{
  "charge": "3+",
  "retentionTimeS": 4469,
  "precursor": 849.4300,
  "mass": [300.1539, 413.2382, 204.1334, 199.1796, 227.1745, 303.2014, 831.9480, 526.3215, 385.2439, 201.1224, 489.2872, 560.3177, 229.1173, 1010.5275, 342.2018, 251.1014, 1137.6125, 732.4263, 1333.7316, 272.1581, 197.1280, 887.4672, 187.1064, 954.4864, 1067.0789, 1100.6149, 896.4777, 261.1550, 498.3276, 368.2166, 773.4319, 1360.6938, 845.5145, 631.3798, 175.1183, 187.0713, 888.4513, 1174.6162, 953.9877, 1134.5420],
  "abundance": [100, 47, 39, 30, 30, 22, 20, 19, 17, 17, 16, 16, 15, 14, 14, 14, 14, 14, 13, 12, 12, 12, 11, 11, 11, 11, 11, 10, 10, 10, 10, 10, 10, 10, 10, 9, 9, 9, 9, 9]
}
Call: DYGKIEDYTQPVYELTGSILNK
ID confidence: 0.90
Mods: none
Calculated mass: 2545.2588 Da
Error: +3.7 ppm
Backbone bonds with an ion: 6 of 21
Source protein: ADP-ribosylglycohydrolase (PHATRDRAFT_39635, B7G976)
Position in protein: 45-66
Taxon: Phaeodactylum tricornutum
Annotated peaks: a2 at 251.1014; y10 at 1137.6125; y7 at 732.4263; y12 at 1333.7316; y2 at 261.1550; y8 at 845.5145; y6 at 631.3798; b20-18^2 at 1134.5420

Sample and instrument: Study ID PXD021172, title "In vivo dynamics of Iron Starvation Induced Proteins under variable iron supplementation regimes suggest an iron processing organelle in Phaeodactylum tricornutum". Sample species: Phaeodactylum tricornutum. Sample details: material: cells. The proteins had been digested by trypsin. Which instrument? Q Exactive Plus.